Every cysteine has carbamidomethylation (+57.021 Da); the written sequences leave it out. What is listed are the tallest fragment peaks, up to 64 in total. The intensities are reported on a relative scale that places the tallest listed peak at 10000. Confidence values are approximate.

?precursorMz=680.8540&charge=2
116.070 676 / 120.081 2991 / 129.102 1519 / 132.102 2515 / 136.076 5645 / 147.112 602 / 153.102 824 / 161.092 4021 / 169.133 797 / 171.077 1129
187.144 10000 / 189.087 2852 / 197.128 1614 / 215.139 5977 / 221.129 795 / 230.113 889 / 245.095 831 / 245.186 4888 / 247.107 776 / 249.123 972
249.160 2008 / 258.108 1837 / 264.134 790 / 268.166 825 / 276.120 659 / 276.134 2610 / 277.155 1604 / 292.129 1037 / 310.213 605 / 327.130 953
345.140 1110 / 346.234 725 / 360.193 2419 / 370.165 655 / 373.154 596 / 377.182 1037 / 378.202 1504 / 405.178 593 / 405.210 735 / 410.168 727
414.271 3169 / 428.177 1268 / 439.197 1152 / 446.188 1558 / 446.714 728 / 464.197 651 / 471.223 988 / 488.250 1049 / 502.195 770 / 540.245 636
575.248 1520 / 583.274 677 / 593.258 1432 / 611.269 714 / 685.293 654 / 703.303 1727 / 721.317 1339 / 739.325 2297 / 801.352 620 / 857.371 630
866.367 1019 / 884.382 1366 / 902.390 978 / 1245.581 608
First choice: TSSSTFQYITLL (99%)
Mods: none
Elemental formula: C62H97N13O21
Cleavage: one end was not made by the enzyme
Residues the ladder does not order: T1-S2, S4-T5
Identified fragments:
- 136.076: imm. Y
- 245.186: y2
- 161.092: a2
- 120.081: imm. F
- 189.087: b2
- 132.102: y1
- 360.193: internal YIT-H2O
- 739.325: b7
- 258.108: b3-H2O
- 446.188: b5-H2O
- 378.202: internal YIT
- 593.258: b6-H2O
- 884.382: b8-H2O
- 721.317: b7-H2O
- 439.197: internal FQY
- 171.077: b2-H2O
- 345.140: b4-H2O
- 377.182: internal TFQ
- 902.390: b8
- 405.210: internal QYI
- 346.234: y3
- 611.269: b6
- 583.274: a6
- 276.120: b3
- 464.197: b5
- 540.245: internal TFQY

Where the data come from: Proteins were digested with trypsin. Instrument | Q Exactive.